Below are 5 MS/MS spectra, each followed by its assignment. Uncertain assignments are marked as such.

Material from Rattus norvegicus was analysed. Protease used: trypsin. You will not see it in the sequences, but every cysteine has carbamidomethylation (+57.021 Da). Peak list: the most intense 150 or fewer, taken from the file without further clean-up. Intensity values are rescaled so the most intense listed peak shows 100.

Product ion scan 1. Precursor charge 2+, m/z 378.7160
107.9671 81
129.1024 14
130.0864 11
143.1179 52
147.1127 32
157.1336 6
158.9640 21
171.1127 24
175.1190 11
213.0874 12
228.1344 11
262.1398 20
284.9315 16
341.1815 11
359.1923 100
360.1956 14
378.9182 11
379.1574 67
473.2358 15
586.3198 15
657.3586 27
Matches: {"VALNPDK": 0.99}
Molecular formula: C33H57N9O11; Share of listed intensity explained: 63%; Cleavages seen: 6 of 6; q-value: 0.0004; Taxon: Rattus norvegicus; Precursor neutral mass: 755.417 Da; Stretches of unproven order: none
Annotation:
  147.1127 y1 +K
  262.1398 y2 +D
  359.1923 y3 +P
  473.2358 y4 +N
  586.3198 y5 +L
  657.3586 y6 +A
  171.1127 b2 +VA
  129.1024 y1-H2O
  130.0864 y1-NH3
  341.1815 y3-H2O
  143.1179 a2
  213.0874 internal PD
  228.1344 internal LN
  360.1956 y3 iso1

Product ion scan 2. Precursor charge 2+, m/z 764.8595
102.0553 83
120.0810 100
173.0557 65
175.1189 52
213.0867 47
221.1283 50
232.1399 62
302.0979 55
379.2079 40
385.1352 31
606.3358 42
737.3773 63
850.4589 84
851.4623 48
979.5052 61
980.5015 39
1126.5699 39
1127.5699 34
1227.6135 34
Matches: {"DGETFQ(deam)LMNLFGR": 0.99}
Molecular formula: C67H101N17O22S; Share of listed intensity explained: 91%; Cleavages seen: 10 of 12; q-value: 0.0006; Taxon: Rattus norvegicus; Precursor neutral mass: 1527.704 Da; Stretches of unproven order: D1-G2, N9-L10
Annotation:
  175.1189 y1 +R
  232.1399 y2 +G
  379.2079 y3 +F
  606.3358 y5 +NL
  737.3773 y6 +M
  850.4589 y7 +L
  979.5052 y8 +Q(deam)
  1126.5699 y9 +F
  1227.6135 y10 +T
  173.0557 b2 +DG
  302.0979 b3 +E
  385.1352 b4-H2O
  102.0553 imm. E
  120.0810 imm. F
  851.4623 y7 iso1
  980.5015 y8 iso1
  1127.5699 y9 iso1

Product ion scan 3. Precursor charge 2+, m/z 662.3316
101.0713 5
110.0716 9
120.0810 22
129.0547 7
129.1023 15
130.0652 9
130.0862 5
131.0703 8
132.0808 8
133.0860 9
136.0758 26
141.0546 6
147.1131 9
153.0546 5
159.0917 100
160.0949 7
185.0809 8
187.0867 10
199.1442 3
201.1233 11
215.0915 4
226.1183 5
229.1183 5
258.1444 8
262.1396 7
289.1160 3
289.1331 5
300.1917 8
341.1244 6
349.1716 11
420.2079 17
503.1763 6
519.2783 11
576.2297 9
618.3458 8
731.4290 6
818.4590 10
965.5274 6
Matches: {"GDWFSIVVASDK": 0.99}
Molecular formula: C61H90N14O19; Share of listed intensity explained: 65%; Cleavages seen: 9 of 11; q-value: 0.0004; Precursor neutral mass: 1322.649 Da; Stretches of unproven order: G1-W3
Annotation:
  147.1131 y1 +K
  262.1396 y2 +D
  349.1716 y3 +S
  420.2079 y4 +A
  519.2783 y5 +V
  618.3458 y6 +V
  731.4290 y7 +I
  818.4590 y8 +S
  965.5274 y9 +F
  129.1023 y1-H2O
  130.0862 y1-NH3
  341.1244 b3-H2O
  199.1442 internal VV
  201.1233 internal SI
  258.1444 internal VAS
  300.1917 internal SIV
  120.0810 imm. F
  159.0917 imm. W
  160.0949 imm. W iso1

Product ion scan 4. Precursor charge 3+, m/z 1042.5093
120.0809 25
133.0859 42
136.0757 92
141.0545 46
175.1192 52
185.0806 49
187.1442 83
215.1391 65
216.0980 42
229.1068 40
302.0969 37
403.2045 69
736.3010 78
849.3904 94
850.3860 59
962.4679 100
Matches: {"TLYDTELSQLQQNVTDTNVILSMDNNR": 0.60}
Precursor neutral mass: 3124.506 Da
Annotation:
  175.1192 y1 +R
  403.2045 y3 +NN
  736.3010 y6 +SMD
  849.3904 y7 +L
  962.4679 y8 +I
  215.1391 b2 +TL
  187.1442 a2
  216.0980 internal SQ
  136.0757 imm. Y
  850.3860 y7 iso1

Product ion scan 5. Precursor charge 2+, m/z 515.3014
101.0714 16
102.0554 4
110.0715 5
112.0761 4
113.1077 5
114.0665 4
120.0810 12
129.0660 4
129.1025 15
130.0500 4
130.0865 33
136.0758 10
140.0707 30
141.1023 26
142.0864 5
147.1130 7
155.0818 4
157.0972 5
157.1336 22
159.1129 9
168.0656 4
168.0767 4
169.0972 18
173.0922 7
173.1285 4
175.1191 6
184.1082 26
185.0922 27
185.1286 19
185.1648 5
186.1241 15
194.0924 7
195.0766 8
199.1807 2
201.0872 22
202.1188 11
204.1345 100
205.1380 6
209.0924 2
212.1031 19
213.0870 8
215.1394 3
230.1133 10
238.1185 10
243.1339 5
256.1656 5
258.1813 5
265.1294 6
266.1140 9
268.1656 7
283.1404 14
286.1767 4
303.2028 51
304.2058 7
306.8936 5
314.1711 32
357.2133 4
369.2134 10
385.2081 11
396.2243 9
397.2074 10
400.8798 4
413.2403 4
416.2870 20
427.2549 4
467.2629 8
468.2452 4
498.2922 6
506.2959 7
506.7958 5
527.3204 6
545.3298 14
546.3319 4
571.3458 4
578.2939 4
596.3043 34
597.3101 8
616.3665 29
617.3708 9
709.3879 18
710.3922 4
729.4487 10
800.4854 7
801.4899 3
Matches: none found
Precursor neutral mass: 1028.588 Da